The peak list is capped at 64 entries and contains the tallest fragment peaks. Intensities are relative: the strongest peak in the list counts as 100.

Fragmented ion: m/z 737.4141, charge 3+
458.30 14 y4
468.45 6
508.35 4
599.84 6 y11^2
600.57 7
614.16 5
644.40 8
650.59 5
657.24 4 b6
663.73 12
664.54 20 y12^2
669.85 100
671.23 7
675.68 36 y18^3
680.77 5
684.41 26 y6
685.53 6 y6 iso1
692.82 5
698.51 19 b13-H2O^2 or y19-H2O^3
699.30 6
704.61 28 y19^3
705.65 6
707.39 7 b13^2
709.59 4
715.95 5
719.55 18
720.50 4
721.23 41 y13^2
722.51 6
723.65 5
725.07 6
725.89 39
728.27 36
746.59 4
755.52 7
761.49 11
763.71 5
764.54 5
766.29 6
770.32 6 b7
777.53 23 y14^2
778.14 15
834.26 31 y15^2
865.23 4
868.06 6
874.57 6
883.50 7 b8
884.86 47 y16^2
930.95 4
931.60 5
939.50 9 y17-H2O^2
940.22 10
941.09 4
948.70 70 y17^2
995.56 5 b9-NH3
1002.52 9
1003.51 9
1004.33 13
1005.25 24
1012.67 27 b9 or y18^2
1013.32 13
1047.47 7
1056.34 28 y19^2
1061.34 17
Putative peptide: VSQQTLILESGEKLPEIPTK
Probability: 99%
Other candidates: none in contention
Chemical formula: C98H168N24O33
Calculated monoisotopic mass: 2209.2206 Da
Mass error: -0.0 ppm

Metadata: The study covers Bathymodiolus thermophilus and Bathymodiolus azoricus. The sample: material: gill tissue. Digestion protease: trypsin. Low-resolution MS/MS; allow 0.5 m/z on fragment masses.